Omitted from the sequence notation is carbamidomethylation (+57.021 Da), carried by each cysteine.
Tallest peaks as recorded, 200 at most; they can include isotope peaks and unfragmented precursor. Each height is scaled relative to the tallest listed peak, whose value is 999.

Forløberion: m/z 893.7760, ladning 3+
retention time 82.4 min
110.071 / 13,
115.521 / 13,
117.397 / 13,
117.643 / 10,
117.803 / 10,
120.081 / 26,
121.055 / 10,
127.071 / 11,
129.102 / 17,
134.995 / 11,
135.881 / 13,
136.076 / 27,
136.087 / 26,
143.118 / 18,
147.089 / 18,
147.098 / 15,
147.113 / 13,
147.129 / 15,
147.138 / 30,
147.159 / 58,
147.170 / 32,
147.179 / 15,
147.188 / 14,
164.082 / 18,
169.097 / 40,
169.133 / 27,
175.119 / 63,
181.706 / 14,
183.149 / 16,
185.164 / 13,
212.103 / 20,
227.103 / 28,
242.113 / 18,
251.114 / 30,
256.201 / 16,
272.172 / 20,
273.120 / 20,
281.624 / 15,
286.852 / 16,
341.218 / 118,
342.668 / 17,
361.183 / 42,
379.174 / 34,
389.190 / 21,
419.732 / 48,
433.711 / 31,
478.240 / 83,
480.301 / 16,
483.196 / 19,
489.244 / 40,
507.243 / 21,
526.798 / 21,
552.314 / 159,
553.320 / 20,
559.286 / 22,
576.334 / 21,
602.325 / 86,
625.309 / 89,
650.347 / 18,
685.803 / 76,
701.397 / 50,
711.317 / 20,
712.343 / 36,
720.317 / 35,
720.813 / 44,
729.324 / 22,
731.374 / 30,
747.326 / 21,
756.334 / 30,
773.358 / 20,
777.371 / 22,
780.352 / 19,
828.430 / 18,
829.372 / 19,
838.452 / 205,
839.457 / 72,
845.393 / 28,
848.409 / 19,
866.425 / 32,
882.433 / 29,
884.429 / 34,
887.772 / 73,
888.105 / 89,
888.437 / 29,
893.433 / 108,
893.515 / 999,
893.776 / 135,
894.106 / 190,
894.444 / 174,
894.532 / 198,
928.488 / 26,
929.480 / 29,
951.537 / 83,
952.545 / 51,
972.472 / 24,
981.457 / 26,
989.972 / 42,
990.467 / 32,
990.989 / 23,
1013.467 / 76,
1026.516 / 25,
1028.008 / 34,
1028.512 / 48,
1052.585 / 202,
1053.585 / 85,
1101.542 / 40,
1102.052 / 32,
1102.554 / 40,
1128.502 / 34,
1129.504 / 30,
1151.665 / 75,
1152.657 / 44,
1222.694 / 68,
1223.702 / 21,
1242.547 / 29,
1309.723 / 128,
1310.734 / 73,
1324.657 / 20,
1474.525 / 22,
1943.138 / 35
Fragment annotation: 110.071 -> immonium H | 120.081 -> immonium F | 136.087 -> a1 | 164.082 -> b1 | 175.119 -> y1 | 251.114 -> b2 | 341.218 -> internal VLQ | 361.183 -> y3 | 379.174 -> b3 | 419.732 -> y7^2 | 433.711 -> b8-H2O^2 | 478.240 -> b4 | 489.244 -> y4 | 507.243 -> b9^2 | 526.798 -> y9^2 | 576.334 -> y10^2 | 602.325 -> y5 | 625.309 -> b5 | 685.803 -> b12^2 | 701.397 -> y6 | 712.343 -> b6 | 720.317 -> b13-H2O^2 | 720.813 -> b13-NH3^2 | 729.324 -> b13^2 | 756.334 -> b14-NH3^2 | 838.452 -> y7 | 839.457 -> y7 13C | 866.425 -> b8-H2O | 884.429 -> b8 | 887.772 -> precursor-H2O^3 | 888.105 -> precursor-H2O^3 13C | 888.437 -> precursor-H2O^3 13C2 | 893.776 -> precursor^3 | 894.106 -> precursor^3 13C | 894.444 -> precursor^3 13C2 | 951.537 -> y8 | 952.545 -> y8 13C | 981.457 -> b18-NH3^2 | 989.972 -> b18^2 | 990.467 -> b18^2 13C | 1013.467 -> b9 | 1028.008 -> y19^2 | 1028.512 -> y19^2 13C | 1052.585 -> y9 | 1053.585 -> y9 13C | 1101.542 -> y20^2 | 1102.052 -> y20^2 13C | 1102.554 -> y20^2 13C2 | 1128.502 -> b10 | 1129.504 -> b10 13C | 1151.665 -> y10 | 1222.694 -> y11 | 1223.702 -> y11 13C | 1242.547 -> b11 | 1309.723 -> y12 | 1310.734 -> y12 13C
Likeliest peptide: [+26.0157]-HSQVFSTAEDNQSAVTIHVLQGER
Reliability: 55%
Other contenders: something unlisted - 45%
Precursor neutral mass: 2678.306 Da

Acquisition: Enzymatic digestion was performed using trypsin. For these measurements the instrument was Orbitrap Fusion Lumos.